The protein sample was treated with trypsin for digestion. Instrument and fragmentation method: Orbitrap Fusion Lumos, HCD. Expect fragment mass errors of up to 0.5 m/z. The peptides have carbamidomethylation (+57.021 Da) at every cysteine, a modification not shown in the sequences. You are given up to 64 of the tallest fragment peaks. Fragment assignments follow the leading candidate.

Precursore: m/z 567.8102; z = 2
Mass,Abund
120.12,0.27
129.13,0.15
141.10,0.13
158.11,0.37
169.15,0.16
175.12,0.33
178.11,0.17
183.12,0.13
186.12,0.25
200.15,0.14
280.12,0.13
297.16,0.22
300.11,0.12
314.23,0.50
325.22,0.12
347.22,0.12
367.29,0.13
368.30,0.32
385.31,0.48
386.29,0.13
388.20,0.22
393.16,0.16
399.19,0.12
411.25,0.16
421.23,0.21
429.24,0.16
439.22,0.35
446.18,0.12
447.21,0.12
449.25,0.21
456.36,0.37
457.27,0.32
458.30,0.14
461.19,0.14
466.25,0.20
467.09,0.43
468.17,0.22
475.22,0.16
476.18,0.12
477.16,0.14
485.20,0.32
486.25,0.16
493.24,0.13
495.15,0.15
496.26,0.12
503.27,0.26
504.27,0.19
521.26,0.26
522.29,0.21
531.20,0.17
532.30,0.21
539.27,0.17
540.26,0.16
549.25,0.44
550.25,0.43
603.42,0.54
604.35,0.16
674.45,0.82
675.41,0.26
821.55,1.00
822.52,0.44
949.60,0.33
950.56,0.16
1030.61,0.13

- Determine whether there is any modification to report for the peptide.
  No modifications to list.

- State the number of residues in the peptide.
  Peptide length = 10 residues.

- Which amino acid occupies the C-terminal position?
  R = arginine.

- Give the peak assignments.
  175.12 = y1, 385.31 = y3, 456.36 = y4, 603.42 = y5, 674.45 = y6, 821.55 = y7, 411.25 = y7(2+), 949.60 = y8, 186.12 = b2, 314.23 = b3, 461.19 = b4, 532.30 = b5, 367.29 = y3-H2O, 368.30 = y3-NH3, 169.15 = b2-NH3, 297.16 = b3-NH3, 158.11 = a2, 120.12 = F immonium, 386.29 = y3+i, 604.35 = y5+i, 675.41 = y6+i, 822.52 = y7+i, 950.56 = y8+i

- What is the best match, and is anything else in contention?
  NAQFAFAPIR [near certain]

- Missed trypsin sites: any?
  Zero missed sites.